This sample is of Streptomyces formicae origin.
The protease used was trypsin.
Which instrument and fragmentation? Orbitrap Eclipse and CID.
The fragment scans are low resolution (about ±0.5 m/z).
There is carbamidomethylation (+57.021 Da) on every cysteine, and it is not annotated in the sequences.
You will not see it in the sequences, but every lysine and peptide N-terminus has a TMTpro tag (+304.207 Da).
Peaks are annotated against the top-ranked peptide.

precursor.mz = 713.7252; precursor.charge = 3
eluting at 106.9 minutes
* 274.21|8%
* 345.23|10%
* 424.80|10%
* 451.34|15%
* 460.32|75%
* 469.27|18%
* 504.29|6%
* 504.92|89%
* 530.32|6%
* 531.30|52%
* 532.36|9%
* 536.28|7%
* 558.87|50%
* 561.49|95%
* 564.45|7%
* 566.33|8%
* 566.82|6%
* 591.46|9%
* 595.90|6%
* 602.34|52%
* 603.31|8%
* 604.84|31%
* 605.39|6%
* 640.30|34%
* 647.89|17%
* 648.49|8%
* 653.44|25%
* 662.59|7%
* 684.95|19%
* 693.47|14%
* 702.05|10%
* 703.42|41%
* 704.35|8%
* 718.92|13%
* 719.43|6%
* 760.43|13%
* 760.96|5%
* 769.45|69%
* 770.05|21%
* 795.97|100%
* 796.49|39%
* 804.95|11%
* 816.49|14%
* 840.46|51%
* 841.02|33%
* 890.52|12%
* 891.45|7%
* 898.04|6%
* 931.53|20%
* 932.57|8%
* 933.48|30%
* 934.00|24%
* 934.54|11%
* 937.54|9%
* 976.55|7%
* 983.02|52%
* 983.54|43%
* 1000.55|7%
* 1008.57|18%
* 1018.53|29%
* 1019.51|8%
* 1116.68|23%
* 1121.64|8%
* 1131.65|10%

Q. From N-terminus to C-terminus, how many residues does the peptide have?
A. Its length is 18 residues.

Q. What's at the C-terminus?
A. It is arginine (R).

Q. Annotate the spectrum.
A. 795.97 is b13-H2O 2+; 460.32 is y4; 769.45 is b12 2+; 531.30 is y5; 602.34 is y6; 983.02 is b17 2+; 840.46 is b14 2+; 703.42 is y7; 604.84 is b9 2+; 933.48 is b16 2+; 1018.53 is y10; 653.44 is b10-H2O 2+; 931.53 is y9; 1008.57 is b7; 469.27 is b6 2+; 816.49 is y8; 760.43 is b12-H2O 2+; 718.92 is b11 2+; 804.95 is b13 2+; 345.23 is y3; 1131.65 is y11; 937.54 is b6; 532.36 is y5 isotope; 603.31 is y6 isotope; 1121.64 is b8; 1019.51 is y10 isotope; 704.35 is y7 isotope; 274.21 is y2; 932.57 is y9 isotope; 566.33 is y11 2+; 662.59 is b10 2+; 1000.55 is y10-H2O; 595.90 is b9-H2O 2+; 898.04 is b15 2+

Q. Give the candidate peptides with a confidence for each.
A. LAEFTAALSDLTAADAVR
Probability: 99%